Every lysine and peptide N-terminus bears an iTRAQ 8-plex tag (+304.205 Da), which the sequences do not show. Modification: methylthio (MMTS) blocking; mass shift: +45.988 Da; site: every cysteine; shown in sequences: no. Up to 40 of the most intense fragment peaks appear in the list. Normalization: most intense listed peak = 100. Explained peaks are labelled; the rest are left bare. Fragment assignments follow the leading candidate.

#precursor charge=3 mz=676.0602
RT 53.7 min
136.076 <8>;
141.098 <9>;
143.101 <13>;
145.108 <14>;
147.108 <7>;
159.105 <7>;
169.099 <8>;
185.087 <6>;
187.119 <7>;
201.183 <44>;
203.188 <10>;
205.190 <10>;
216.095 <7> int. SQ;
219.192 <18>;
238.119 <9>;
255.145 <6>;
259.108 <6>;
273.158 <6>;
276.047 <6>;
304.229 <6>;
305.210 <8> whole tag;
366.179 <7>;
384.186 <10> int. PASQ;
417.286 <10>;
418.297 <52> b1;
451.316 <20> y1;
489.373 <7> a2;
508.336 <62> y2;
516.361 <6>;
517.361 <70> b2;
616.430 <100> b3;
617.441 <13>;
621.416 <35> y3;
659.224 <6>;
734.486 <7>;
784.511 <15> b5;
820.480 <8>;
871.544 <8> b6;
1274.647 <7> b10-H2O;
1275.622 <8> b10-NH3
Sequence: LVVPASQCGSLIGK
How sure: 0.99
Mods: only the fixed ones
Formula: C75[13C]14H156N22[15N]2O24S2
Calculated mass: 2025.1576 Da
Error: +0.6 ppm
Matched intensity: 61%
Cleavages seen: 8 of 13
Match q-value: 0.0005
Neutral mass: 2025.159 Da

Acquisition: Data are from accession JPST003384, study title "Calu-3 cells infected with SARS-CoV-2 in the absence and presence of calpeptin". In terms of species, the sample is from Homo sapiens. The sample: strain: Calu-3; material: cells. The protein sample was treated with trypsin for digestion. The instrument in this experiment was TripleTOF 5600.